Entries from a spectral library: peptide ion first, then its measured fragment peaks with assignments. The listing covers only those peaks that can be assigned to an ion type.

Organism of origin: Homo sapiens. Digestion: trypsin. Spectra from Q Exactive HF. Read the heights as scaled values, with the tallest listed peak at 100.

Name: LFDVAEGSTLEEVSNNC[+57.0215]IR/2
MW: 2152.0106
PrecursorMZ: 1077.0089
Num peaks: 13
175.119 45 y1
233.165 25 a2
261.159 24 b2
376.186 100 b3
763.351 75 y6
862.419 32 y7
991.467 52 y8
1120.509 64 y9
1233.591 61 y10
1334.628 64 y11
1478.690 87 y13
1607.727 49 y14
1678.779 57 y15
Chance of being right: 99%

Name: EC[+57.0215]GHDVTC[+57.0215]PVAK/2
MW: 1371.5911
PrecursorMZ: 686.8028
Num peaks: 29
147.113 52 y1
167.092 9 int GH-CO
169.133 51 int PV-CO
195.088 7 int GH
197.128 13 int PV
200.138 25 y2-H2O
201.122 8 y2-NH3
218.150 100 y2
268.164 11 int PVA
310.114 10 int GHD
357.159 7 int C[+57.0215]PV
414.270 75 y4
466.146 13 b4-H2O
574.300 8 y5
581.178 62 b5-H2O
599.186 22 b5
670.261 8 a6
675.354 39 y6
680.239 28 b6-H2O
698.248 30 b6
774.412 27 y7
781.291 12 b7-H2O
799.303 10 b7
889.448 55 y8
941.318 56 b8-H2O
959.327 52 b8
1083.522 13 y10
1137.435 10 b10-H2O
1155.456 10 b10
Chance of being right: 99%

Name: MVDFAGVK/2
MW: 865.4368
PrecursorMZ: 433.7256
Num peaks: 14
147.113 24 y1
203.121 100 a2
231.115 7 b2
235.107 17 int DF-CO
246.181 6 y2
263.101 8 int DF
276.133 4 int FAG
303.202 19 y3
334.141 6 int DFA
374.239 17 y4
391.161 35 int DFAG
521.306 25 y5
636.335 67 y6
735.398 32 y7
Chance of being right: 99%